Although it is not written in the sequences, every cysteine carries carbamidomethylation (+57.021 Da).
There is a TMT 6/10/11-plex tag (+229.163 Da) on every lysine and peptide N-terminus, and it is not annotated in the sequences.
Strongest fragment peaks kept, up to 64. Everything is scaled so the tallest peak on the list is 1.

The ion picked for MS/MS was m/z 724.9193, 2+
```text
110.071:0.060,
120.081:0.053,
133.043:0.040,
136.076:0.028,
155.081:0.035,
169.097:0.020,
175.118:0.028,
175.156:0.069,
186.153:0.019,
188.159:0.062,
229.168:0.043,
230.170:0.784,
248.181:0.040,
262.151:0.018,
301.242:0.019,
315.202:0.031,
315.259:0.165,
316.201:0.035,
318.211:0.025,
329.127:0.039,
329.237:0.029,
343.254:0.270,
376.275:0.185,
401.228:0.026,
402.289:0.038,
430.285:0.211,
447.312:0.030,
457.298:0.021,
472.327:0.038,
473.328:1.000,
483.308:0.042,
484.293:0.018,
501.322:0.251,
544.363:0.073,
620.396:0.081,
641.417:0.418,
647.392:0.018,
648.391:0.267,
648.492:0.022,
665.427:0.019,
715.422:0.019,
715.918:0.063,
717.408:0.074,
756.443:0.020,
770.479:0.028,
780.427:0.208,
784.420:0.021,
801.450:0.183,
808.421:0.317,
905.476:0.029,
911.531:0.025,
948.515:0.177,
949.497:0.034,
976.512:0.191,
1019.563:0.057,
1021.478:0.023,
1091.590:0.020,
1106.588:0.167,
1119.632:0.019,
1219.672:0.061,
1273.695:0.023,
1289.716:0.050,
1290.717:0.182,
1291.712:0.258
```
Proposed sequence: LSAFCPAPK
P(correct): 0.99
Mods: only the fixed ones
Elemental formula: C61[13C]8H111N13[15N]2O16S
Precursor error: -1.6 ppm
Bonds covered: 8 of 8
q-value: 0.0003
Source protein: Pyrroline-5-carboxylate reductase (PYCR1, A0A1D5PKK0)
Location: 108-116
Taxon: Gallus gallus
Neutral mass: 1447.824 Da
Order not shown by the fragments: none
Peak assignments: F immonium 120.081, C(cam) immonium 133.043, PA internal 169.097, tag ion 230.170, a1+ 315.259, CPA internal 329.127, b1+ 343.254, y1+ 376.275, y5++ 401.228, a2+ 402.289, b2+ 430.285, y2+ 473.328, b3-H2O+ 483.308, b3+ 501.322, y3+ 544.363, a4+ 620.396, y4+ 641.417, b4+ 648.391, precursor-H2O++ 715.918, a5+ 780.427, y5-NH3+ 784.420, y5+ 801.450, b5+ 808.421, b6+ 905.476, y6+ 948.515, b7+ 976.512, y8+ 1106.588

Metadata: In terms of species, the sample is from Gallus gallus. Conditions of this sample: strain: specific-pathogen-free chicken; material: bursa of Fabricius; fraction: 5. The proteins underwent trypsin digestion. Measured on Q Exactive Plus (HCD).